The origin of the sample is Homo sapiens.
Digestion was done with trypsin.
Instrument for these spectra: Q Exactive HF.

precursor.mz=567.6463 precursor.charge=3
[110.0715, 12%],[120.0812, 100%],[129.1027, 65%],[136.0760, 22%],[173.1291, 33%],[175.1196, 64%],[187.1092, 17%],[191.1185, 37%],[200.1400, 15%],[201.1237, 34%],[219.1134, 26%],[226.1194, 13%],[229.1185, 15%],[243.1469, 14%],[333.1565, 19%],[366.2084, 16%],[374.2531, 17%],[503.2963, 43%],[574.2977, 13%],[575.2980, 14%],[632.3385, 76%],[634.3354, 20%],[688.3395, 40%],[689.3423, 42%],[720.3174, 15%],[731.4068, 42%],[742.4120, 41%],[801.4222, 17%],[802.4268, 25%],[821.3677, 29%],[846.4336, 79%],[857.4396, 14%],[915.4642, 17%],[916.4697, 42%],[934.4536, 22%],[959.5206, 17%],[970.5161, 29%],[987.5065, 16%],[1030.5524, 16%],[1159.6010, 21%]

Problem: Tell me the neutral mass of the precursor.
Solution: Subtract 1.00728 from the m/z and multiply the result by 3: 1699.917 Da.

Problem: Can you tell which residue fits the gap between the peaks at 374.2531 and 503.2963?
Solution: The interval measures 129.0432 and matches glutamate (E), residue mass 129.0426.

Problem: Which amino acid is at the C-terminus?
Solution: Arginine [R].

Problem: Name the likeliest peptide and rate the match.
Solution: LSNKVEAIDVEEAKR
Certainty: 99%

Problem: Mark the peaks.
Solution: y1 (175.1196) | y3 (374.2531) | y4 (503.2963) | y5 (632.3385) | y6 (731.4068) | y6^2 (366.2084) | y7 (846.4336) | y8 (959.5206) | y9 (1030.5524) | y10 (1159.6010) | b2 (201.1237) | b7 (742.4120) | b9 (970.5161) | y4-H2O^2 (243.1469) | a2 (173.1291) | internal AK (200.1400) | internal VE (229.1185)